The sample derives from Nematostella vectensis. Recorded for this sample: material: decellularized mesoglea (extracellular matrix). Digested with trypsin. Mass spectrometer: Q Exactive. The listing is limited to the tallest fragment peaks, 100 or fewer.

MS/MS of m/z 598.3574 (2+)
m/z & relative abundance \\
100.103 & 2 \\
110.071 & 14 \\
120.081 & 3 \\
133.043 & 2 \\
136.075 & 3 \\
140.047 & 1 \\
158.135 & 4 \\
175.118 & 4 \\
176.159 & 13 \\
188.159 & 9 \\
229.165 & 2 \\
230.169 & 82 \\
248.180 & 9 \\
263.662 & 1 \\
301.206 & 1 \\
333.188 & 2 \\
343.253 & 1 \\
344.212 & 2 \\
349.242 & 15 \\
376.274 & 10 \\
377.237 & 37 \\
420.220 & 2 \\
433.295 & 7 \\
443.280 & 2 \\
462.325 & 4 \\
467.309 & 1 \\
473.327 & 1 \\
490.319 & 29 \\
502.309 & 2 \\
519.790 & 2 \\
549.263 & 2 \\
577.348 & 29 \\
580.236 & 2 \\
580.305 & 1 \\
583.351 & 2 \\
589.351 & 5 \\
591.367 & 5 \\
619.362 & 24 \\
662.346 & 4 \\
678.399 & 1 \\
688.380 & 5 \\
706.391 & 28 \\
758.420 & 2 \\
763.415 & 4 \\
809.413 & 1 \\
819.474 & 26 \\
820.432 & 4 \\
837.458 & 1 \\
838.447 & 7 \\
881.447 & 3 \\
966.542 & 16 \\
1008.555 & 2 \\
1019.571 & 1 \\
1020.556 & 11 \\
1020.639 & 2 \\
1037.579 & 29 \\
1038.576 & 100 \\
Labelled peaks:
cleaved tag: 230.169
b1: 377.237
y4: 577.348
b2: 490.319
b4: 706.391
y6: 819.474
b3: 619.362
a1: 349.242
y1: 376.274
y2: 433.295
a3: 591.367
b4-H2O: 688.380
prec-H2O 2+: 589.351
a2: 462.325
b6: 820.432
b5: 763.415
Imm-F: 120.081
a4: 678.399
Possible identities:
  [+229.1629]-FLESGGK[+229.1629] (99%)
Mods: a TMT 6/10/11-plex tag on the N-terminus and a TMT 6/10/11-plex tag on K7 | Molecular formula: C49[13C]8H92N10[15N]2O15 | Theoretical neutral mass: 1194.7014 Da | Precursor error: -1.0 ppm | Share of listed intensity explained: 55% | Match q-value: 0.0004 | From protein: Protein disulfide-isomerase (NEMVEDRAFT_v1g118540, A7SHH5) | Location: 464-470 | Organism: Nematostella vectensis | Order not fixed by the main ion series: none